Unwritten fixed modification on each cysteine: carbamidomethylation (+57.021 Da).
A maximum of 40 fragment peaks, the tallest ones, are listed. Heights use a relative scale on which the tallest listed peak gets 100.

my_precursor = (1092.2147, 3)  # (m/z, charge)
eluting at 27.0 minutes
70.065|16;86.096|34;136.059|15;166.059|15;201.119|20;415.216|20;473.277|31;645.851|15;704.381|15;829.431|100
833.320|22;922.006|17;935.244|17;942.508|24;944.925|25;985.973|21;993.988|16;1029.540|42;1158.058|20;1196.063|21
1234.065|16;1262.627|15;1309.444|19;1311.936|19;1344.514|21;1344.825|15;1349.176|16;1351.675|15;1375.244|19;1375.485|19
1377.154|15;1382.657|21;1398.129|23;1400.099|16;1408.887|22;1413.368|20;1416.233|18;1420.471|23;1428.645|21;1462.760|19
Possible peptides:
1. IHPVSTMVQGMYGIENEVFLSLPCVLNAR (60%)
Annotated peaks:
* 473.277 = y(4)
* 829.431 = y(7)
* 415.216 = y(7) 2+
* 942.508 = y(8)
* 1029.540 = y(9)
* 1158.058 = b(21)-H2O 2+
* 70.065 = imm. P
* 86.096 = imm. L/I

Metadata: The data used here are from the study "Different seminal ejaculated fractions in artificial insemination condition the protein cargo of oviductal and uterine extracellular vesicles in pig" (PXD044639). Source species: Sus scrofa domesticus. Sample details: strain: Large White x Landrace crossbred sows; time: day 6 after onset of estrus or insemination; method: Agilent 6550 Q-TOF, reversed-phase C18, positive ESI, auto MS/MS. Proteins were proteolysed with trypsin. The data were collected using CID fragmentation.